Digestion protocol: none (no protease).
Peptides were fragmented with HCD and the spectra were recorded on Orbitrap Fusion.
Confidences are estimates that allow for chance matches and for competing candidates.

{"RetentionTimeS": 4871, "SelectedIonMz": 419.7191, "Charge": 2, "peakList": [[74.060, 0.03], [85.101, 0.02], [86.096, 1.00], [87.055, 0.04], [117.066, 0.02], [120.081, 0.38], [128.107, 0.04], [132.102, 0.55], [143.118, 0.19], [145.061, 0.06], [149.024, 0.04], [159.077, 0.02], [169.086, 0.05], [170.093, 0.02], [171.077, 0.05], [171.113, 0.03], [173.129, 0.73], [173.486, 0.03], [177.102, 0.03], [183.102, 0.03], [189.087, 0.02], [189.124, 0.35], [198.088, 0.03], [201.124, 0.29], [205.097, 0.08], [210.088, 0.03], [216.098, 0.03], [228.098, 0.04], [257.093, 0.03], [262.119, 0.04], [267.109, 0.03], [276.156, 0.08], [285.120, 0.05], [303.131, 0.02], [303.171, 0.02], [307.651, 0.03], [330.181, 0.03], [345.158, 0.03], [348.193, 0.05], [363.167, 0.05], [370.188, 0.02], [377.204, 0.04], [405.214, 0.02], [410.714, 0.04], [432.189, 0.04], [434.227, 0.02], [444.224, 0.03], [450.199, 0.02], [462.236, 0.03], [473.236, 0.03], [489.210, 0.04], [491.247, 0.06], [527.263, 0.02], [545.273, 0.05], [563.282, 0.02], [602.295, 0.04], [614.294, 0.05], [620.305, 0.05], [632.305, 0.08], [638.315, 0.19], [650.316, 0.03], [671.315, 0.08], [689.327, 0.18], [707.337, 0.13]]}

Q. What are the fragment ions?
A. {"132.10": "y1 +L", "189.12": "y2 +G", "276.16": "y3 +S", "377.20": "y4 +T", "434.23": "y5 +G", "491.25": "y6 +G", "638.32": "y7 +F", "201.12": "b2 +SL", "348.19": "b3 +F", "405.21": "b4 +G", "462.24": "b5 +G", "563.28": "b6 +T", "650.32": "b7 +S", "707.34": "b8 +G", "171.11": "y2-18", "473.24": "y6-18", "620.31": "y7-18", "330.18": "b3-18", "444.22": "b5-18", "545.27": "b6-18", "632.31": "b7-18", "689.33": "b8-18", "173.13": "a2", "410.71": "precursor-18^2", "117.07": "internal SG-28", "145.06": "internal SG", "159.08": "internal GT", "171.08": "internal TS-18", "177.10": "internal FG-28", "189.09": "internal TS", "198.09": "internal GGT-18", "205.10": "internal FG", "216.10": "internal GGT", "262.12": "internal FGG", "303.13": "internal GGTS", "363.17": "internal FGGT", "74.06": "immonium T", "86.10": "immonium L/I", "120.08": "immonium F"}

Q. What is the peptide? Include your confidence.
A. SLFGGTSGL (prob. 99%)

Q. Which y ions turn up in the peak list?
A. y1, y2, y3, y4, y5, y6 and y7.

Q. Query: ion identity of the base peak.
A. The m/z 86.096 peak is immonium L/I, meaning the immonium ion of leucine or isoleucine.